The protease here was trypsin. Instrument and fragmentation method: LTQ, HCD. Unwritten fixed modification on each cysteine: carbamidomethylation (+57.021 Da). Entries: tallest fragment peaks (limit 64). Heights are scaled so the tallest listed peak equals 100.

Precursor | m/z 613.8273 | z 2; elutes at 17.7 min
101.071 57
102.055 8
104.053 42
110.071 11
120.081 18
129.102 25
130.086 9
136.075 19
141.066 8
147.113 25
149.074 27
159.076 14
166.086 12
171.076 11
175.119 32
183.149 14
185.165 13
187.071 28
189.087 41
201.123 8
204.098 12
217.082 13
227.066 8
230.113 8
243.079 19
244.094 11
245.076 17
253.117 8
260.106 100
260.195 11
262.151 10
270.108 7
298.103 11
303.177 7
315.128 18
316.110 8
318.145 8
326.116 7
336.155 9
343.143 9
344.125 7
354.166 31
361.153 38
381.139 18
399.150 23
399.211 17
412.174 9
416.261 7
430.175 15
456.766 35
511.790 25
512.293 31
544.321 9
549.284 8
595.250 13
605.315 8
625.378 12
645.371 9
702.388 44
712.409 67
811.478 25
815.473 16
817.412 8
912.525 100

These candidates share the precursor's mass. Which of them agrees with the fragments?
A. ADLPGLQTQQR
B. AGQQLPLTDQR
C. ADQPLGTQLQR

Candidate C: ADQPLGTQLQR. Number of matched b and y ions: 3 for A, 2 for B and 11 for C.

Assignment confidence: very high, 99%
Assigned peaks: y8+ = 912.525 | Imm-Q = 101.071 | y6+ = 702.388 | y8++ = 456.766 | y1+ = 175.119 | y9-H2O++ 13C = 512.293 | b2+ = 187.071 | y9-H2O++ = 511.790 | b3+ = 315.128 | y7+ = 815.473 | a2+ = 159.076 | b3-NH3+ = 298.103 | y5+ = 645.371 | y4+ = 544.321 | precursor-NH3++ = 605.315 | y2+ = 303.177 | y3+ = 416.261